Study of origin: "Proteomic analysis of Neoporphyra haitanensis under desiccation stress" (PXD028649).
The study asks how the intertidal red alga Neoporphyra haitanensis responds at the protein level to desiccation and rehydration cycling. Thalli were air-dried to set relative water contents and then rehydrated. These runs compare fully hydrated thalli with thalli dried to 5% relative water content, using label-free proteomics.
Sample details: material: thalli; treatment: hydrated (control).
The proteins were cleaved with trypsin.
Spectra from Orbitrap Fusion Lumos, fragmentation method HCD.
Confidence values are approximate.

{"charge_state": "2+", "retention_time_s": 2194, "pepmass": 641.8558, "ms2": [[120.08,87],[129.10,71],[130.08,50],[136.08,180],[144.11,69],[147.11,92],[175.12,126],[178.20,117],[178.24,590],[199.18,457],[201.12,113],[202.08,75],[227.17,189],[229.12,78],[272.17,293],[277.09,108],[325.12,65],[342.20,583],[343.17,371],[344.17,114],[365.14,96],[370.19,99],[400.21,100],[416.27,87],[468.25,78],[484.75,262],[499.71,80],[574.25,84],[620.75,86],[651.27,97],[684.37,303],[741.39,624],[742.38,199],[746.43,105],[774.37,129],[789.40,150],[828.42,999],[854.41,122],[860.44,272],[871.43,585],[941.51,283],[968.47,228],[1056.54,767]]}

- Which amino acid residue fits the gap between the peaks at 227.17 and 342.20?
  The match is aspartate (D): gap 115.03, residue mass 115.03.

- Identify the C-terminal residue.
  Arginine (R).

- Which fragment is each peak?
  {"y1": 175.12, "y2": 272.17, "y6": 684.37, "y7": 741.39, "y8": 828.42, "y9": 941.51, "y10": 1056.54, "b2": 227.17, "b3": 342.20, "a2": 199.18, "internal-LS": 201.12}

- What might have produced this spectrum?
  LLDLSGPSVEPR (very strong)

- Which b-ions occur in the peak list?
  b2 and b3.

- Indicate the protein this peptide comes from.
  Uncharacterized protein (I4F81_001047, A0ACC3BKV2, Pyropia yezoensis), residues 132 to 143.

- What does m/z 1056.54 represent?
  The ion observed at m/z 1056.54 is y10. It represents the last 10 residues (DLSGPSVEPR), charge 1+.

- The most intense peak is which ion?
  m/z 828.42 is labelled y8, which refers to the last 8 residues (SGPSVEPR), charge 1+.